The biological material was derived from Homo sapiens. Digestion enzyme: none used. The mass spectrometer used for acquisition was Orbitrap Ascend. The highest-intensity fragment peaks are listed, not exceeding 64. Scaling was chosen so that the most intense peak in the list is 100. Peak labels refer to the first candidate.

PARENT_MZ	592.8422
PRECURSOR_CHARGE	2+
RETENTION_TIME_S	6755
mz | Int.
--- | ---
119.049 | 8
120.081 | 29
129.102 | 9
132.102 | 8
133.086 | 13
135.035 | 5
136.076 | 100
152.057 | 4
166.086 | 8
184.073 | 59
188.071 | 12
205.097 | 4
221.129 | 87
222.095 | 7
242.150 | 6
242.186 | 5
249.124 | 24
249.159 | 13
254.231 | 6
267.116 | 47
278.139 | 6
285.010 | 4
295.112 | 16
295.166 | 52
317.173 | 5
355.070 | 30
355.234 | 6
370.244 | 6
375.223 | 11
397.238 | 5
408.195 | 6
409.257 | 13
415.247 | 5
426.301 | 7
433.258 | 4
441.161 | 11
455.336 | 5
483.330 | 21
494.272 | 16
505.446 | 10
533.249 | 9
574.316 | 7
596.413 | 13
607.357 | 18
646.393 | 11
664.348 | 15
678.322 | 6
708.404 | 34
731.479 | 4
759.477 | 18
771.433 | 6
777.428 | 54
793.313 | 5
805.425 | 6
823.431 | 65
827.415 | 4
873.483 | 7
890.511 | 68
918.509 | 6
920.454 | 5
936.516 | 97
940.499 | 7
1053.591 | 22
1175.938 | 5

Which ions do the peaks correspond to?
132.102 (y1); 295.166 (y2); 295.112 (b2); 408.195 (b3); 664.348 (b5); 777.428 (b6); 890.511 (b7); 1053.591 (b8); 873.483 (b7-NH3); 267.116 (a2); 355.234 (int. QIL); 370.244 (int. LKQ); 483.330 (int. LKQI); 136.076 (immonium Y)

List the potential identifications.
MYLKQILYL
Estimated confidence: secure, 99%

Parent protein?
ATP-dependent DNA helicase DDX11 (DDX11, Q96FC9), residues 439 to 447; it is shared, with other genes numbering 2.